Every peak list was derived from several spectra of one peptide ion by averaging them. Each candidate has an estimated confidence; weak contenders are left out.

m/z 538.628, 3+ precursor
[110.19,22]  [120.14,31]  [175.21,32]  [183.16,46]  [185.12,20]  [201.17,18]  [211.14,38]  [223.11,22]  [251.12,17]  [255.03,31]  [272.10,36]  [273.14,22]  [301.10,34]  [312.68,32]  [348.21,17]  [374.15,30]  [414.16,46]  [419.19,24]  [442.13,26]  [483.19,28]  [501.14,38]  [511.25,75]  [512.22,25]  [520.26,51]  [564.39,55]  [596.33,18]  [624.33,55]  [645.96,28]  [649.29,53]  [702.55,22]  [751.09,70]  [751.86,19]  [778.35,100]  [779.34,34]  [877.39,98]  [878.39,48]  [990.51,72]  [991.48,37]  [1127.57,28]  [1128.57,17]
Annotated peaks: {"175.21": "y1", "272.10": "y2", "419.19": "y3", "520.26": "y4", "649.29": "y5", "778.35": "y6", "877.39": "y7", "990.51": "y8", "1127.57": "y9", "564.39": "y9^2", "645.96": "y10^2", "702.55": "y11^2", "751.09": "y12^2", "501.14": "y12^3", "211.14": "b2", "624.33": "b5", "312.68": "b5^2", "483.19": "b8^2", "183.16": "a2", "596.33": "a5", "110.19": "Imm-H", "120.14": "Imm-F", "779.34": "y6 13C", "878.39": "y7 13C", "991.48": "y8 13C", "1128.57": "y9 13C"}
Candidates, best first: {"IPLYHIVEETFPR": "99%"}
Modified residues: none
Chemical formula: C77H116N18O20
Matched intensity: 73%
Residues whose order the peaks leave open: none

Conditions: The sample material stems from Zea mays. Spectra were acquired by HCD fragmentation. Expect fragment mass errors of up to 0.5 m/z.